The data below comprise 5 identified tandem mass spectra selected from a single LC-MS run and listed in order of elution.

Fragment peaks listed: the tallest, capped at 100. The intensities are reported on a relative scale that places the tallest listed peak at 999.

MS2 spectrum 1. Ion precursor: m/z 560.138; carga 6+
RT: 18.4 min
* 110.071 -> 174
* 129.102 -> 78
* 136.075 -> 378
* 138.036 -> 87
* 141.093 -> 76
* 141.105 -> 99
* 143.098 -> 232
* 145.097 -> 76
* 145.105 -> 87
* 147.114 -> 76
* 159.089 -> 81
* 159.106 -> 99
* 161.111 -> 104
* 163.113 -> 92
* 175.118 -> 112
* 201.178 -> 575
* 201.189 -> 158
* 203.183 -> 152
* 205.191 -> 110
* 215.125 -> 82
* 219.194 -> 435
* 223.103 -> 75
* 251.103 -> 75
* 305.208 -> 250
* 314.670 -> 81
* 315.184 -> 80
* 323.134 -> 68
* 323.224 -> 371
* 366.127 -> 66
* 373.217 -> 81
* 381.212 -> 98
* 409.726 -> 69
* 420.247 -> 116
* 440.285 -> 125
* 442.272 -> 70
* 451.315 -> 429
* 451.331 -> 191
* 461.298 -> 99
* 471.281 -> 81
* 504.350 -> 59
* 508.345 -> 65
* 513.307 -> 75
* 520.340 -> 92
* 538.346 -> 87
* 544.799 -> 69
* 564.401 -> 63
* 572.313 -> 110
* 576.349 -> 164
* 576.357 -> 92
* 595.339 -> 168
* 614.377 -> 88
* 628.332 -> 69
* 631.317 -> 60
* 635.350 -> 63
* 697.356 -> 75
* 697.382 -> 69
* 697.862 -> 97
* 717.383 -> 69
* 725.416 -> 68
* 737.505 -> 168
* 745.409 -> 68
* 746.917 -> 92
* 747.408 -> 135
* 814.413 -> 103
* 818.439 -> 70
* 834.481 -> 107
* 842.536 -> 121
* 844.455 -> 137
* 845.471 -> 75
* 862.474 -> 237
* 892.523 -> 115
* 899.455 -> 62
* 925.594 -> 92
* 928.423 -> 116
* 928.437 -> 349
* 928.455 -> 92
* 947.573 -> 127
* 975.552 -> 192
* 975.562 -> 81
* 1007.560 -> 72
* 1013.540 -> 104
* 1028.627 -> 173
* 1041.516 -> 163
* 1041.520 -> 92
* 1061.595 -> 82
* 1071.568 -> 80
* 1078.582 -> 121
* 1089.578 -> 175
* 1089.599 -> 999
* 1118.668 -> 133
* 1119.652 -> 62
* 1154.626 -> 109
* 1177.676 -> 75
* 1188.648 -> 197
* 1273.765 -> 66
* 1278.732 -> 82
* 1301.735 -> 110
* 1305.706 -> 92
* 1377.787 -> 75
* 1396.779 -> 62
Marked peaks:
| m/z | ion |
|---|---|
| 451.315 | y1 +K[iTRAQ8plex] |
| 892.523 | y5 |
| 442.272 | b1 +[iTRAQ8plex]-H |
| 513.307 | b2 +A |
| 628.332 | b3 +D |
| 314.670 | b3 2+ |
| 928.437 | b6 +ADN |
| 1041.520 | b7 +I |
| 110.071 | immonium H |
| 305.208 | intact tag |
ID: [iTRAQ8plex]-HADADNILVIQQGQATVTVANGNNRK[iTRAQ8plex] 0.90
Mods: an iTRAQ 8-plex tag on the N-terminus and an iTRAQ 8-plex tag on K26

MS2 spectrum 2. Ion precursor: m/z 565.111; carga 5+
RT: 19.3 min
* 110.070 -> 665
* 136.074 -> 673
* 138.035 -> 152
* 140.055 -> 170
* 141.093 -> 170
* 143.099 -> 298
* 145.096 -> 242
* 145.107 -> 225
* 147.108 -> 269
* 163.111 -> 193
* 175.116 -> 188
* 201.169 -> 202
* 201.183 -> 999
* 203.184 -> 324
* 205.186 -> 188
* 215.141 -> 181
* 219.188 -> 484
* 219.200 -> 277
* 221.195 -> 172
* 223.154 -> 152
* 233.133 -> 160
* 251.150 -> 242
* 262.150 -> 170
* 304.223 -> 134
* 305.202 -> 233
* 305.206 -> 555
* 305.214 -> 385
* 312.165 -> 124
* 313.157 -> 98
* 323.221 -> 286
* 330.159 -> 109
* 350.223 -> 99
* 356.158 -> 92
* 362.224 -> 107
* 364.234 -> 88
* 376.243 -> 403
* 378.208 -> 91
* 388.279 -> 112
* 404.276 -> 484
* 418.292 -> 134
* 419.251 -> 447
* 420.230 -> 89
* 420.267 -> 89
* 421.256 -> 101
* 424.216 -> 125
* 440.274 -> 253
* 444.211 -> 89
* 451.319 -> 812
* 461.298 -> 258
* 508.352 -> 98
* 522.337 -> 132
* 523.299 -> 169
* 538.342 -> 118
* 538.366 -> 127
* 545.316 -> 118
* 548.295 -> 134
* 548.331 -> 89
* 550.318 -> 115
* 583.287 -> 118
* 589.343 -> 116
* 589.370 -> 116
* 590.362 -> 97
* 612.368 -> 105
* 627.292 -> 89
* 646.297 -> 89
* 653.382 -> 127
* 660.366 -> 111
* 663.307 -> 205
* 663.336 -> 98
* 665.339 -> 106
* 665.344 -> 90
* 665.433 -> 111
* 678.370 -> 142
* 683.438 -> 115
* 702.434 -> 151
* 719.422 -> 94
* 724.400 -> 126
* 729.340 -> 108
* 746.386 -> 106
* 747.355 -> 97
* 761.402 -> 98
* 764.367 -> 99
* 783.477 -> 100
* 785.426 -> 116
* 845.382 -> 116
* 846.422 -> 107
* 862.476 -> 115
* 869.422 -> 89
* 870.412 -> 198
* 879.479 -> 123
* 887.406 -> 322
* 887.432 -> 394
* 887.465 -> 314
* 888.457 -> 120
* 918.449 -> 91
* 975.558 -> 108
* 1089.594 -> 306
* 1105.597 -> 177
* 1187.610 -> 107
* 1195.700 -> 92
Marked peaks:
| m/z | ion |
|---|---|
| 175.116 | y1 +R |
| 262.150 | y2 +S |
| 887.432 | y8 |
| 444.211 | y8 2+ |
| 660.366 | y9 2+ +K[iTRAQ8plex] |
| 785.426 | y11 2+ +HI |
| 419.251 | b1 +[iTRAQ8plex]-N |
| 548.295 | b2 +E |
| 663.336 | b3 +D |
| 764.367 | b4 +T |
| 869.422 | y8-H2O |
| 870.412 | y8-NH3 |
| 646.297 | b3-NH3 |
| 747.355 | b4-NH3 |
| 110.070 | immonium H |
| 136.074 | immonium Y |
ID: [iTRAQ8plex]-NEDTLYVIHIK[iTRAQ8plex]PPQSSESR 0.99
Mods: an iTRAQ 8-plex tag on the N-terminus and an iTRAQ 8-plex tag on K11

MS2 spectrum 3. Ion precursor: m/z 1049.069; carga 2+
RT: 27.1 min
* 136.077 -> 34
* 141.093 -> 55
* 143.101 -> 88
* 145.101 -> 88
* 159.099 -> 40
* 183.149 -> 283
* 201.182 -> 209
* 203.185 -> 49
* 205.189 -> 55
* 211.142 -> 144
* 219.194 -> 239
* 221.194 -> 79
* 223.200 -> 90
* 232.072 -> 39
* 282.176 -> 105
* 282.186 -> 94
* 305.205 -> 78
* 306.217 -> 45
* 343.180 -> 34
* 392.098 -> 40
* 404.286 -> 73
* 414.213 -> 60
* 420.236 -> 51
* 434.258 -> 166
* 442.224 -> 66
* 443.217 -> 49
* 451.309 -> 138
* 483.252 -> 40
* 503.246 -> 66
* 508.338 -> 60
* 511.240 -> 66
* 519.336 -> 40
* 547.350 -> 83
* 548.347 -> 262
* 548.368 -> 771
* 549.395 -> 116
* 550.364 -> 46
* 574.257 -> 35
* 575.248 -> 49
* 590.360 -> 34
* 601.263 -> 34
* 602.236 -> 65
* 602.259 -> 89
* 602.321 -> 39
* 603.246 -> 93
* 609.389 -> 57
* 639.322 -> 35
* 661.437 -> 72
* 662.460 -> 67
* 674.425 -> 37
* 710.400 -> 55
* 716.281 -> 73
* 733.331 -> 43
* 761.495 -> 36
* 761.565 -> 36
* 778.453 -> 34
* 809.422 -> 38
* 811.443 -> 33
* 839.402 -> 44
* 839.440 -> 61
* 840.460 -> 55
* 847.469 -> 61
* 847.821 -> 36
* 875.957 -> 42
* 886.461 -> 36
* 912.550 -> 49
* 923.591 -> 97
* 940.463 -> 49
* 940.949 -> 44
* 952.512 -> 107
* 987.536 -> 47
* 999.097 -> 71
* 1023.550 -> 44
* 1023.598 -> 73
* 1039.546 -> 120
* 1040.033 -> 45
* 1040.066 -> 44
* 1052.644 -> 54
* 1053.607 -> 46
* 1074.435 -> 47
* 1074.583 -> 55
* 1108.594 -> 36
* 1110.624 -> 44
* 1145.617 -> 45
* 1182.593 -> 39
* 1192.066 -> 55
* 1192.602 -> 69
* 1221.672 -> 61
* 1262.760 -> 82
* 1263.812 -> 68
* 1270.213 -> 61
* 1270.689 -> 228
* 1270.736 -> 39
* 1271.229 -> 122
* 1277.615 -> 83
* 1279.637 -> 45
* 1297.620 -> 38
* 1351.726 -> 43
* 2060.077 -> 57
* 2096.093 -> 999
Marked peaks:
| m/z | ion |
|---|---|
| 451.309 | y1 +K[iTRAQ8plex] |
| 508.338 | y2 +G |
| 609.389 | y3 +T |
| 987.536 | y6 +TNY |
| 1074.583 | y7 +S |
| 1145.617 | y8 +A |
| 434.258 | b1 +[iTRAQ8plex]-E |
| 547.350 | b2 +L |
| 710.400 | b3 +Y |
| 839.440 | b4 +E |
| 952.512 | b5 +I |
| 1023.550 | b6 +A |
| 519.336 | a2 |
| 811.443 | a4 |
| 1040.066 | precursor-H2O 2+ |
| 136.077 | immonium Y |
ID: [iTRAQ8plex]-ELYEIASTNYTGK[iTRAQ8plex] 0.90
Mods: an iTRAQ 8-plex tag on the N-terminus and an iTRAQ 8-plex tag on K13
Organism: Arachis hypogaea

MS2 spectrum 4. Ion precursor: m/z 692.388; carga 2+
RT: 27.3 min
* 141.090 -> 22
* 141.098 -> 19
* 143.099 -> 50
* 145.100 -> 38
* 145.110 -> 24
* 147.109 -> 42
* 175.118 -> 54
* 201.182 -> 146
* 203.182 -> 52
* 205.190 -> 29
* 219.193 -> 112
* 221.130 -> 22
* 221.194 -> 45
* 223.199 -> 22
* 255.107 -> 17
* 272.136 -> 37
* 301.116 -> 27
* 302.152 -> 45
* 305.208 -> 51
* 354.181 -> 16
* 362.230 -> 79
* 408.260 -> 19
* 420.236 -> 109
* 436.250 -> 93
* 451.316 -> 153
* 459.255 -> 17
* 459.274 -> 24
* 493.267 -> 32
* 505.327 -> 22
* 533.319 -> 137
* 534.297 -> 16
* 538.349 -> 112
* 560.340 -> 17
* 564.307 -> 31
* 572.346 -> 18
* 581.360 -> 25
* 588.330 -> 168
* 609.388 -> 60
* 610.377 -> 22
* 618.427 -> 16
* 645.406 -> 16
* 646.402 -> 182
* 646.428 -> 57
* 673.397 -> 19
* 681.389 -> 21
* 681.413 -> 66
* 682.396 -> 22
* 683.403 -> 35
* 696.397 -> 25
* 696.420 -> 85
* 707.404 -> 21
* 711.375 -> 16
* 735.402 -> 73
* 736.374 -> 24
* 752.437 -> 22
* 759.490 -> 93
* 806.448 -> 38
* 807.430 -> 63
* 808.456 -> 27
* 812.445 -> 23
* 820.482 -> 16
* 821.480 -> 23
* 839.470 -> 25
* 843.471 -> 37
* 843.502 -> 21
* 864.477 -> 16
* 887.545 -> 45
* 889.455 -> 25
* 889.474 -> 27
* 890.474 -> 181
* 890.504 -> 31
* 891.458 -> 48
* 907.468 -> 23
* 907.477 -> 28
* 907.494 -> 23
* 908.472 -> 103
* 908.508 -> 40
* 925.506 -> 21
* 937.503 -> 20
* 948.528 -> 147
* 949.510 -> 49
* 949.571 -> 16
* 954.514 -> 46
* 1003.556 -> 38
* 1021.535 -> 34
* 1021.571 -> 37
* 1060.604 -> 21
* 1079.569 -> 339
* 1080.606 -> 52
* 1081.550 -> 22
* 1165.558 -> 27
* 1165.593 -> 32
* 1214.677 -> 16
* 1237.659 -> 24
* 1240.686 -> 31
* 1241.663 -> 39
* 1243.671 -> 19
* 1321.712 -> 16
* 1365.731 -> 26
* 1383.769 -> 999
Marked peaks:
| m/z | ion |
|---|---|
| 175.118 | y1 +R |
| 459.274 | y4 +AVN |
| 572.346 | y5 +L |
| 673.397 | y6 +T |
| 948.528 | y9 +GAF |
| 436.250 | b1 +[iTRAQ8plex]-M |
| 493.267 | b2 +G |
| 564.307 | b3 +A |
| 711.375 | b4 +F |
| 925.506 | b6 +TL |
| 272.136 | y2-NH3 |
| 907.494 | b6-H2O |
| 408.260 | a1 |
| 1383.769 | precursor |
| 305.208 | intact tag |
ID: [iTRAQ8plex]-MGAFTLAVNR 0.90
Mods: an iTRAQ 8-plex tag on the N-terminus

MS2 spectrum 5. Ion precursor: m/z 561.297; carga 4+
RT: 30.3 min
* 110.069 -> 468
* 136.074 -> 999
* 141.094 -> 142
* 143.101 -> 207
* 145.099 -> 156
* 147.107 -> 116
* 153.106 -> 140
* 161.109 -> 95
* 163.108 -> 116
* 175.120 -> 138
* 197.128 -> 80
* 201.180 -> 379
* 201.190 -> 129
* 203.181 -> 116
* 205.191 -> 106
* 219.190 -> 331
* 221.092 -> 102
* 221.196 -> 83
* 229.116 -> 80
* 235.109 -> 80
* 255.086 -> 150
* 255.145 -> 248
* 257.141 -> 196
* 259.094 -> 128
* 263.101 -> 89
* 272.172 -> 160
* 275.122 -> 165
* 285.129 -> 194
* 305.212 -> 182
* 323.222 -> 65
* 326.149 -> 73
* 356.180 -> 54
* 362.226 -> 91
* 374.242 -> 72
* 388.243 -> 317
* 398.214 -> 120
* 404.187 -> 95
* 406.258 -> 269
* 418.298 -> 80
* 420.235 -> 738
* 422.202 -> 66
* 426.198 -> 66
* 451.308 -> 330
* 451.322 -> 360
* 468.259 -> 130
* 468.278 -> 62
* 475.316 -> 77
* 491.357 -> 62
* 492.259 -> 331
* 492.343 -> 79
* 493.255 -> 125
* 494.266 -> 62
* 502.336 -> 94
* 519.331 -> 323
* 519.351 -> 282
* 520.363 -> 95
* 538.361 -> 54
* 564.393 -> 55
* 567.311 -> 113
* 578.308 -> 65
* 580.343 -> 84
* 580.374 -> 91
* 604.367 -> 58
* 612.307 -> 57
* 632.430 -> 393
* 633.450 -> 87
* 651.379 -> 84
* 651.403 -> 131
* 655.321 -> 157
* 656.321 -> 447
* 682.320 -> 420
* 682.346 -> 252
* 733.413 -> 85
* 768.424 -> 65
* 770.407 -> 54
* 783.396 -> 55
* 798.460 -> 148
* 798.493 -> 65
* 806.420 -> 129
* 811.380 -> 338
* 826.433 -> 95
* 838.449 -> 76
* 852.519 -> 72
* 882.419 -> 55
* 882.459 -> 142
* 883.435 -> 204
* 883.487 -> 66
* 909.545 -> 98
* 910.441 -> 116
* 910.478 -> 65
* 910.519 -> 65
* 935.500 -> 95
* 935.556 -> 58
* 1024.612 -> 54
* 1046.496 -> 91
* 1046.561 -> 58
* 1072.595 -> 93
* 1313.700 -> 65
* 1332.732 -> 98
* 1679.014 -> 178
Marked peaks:
| m/z | ion |
|---|---|
| 451.322 | y1 +K[iTRAQ8plex] |
| 651.403 | y3 +AE |
| 798.460 | y4 +F |
| 468.259 | y5 2+ +H |
| 1072.595 | y6 +H |
| 1332.732 | y8 +LF |
| 838.449 | y11 2+ +DEV |
| 420.235 | b1 +[iTRAQ8plex]-D |
| 567.311 | b2 +F |
| 682.346 | b3 +D |
| 811.380 | b4 +E |
| 910.441 | b5 +V |
| 882.459 | a5 |
| 110.069 | immonium H |
| 305.212 | intact tag |
ID: [iTRAQ8plex]-DFDEVLFHHFAEK[iTRAQ8plex] 0.99
Mods: an iTRAQ 8-plex tag on the N-terminus and an iTRAQ 8-plex tag on K13

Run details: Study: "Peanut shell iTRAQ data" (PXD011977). The analysed material came from Arachis hypogaea. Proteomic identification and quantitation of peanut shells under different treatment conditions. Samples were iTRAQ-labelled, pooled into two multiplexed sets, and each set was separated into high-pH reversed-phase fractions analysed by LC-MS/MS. Recorded for this sample: run type: fraction series; material: shell; extract: high-pH reversed-phase peptide fraction; itraq channels: mixed treatment conditions. Protease: trypsin. What were the spectra measured on? TripleTOF 5600.